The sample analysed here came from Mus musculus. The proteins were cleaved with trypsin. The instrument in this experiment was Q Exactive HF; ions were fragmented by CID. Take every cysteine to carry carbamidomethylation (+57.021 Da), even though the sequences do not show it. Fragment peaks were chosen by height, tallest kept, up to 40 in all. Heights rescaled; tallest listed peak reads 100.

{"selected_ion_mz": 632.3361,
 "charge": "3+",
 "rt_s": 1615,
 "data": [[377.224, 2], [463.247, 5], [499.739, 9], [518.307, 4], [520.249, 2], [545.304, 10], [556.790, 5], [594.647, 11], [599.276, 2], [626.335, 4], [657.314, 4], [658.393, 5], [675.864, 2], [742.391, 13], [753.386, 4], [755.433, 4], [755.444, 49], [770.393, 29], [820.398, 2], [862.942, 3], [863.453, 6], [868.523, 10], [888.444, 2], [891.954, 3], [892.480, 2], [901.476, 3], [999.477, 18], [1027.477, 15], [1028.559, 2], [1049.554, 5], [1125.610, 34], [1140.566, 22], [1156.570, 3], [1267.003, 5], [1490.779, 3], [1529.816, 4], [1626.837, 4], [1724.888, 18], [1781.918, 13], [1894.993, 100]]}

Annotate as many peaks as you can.
y5	545.304
y6 +L	658.393
y7 +P	755.444
y8 +L	868.523
y9 +C	1028.559
y10 +P	1125.610
y13 +IDH	1490.779
y15 +PH	1724.888
y15(2+)	862.942
y16 +G	1781.918
b5	518.307
b7 +DH	770.393
b9 +PC	1027.477
b10 +L	1140.566
b12(2+) +PL	675.864
a9	999.477
p-18(3+)	626.335
p	1894.993

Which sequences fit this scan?
LGPHIDHPCLPLAEAVR
ID confidence: 99%
Not ruled out: none found

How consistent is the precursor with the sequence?
The calculated m/z is 632.3367, so the error is -1.0 ppm.

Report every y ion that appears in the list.
y5, y6, y7, y8, y9, y10, y13, y15 and y16.

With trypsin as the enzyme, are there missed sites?
No missed cleavages.

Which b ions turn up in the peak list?
b5, b7, b9, b10 and b12.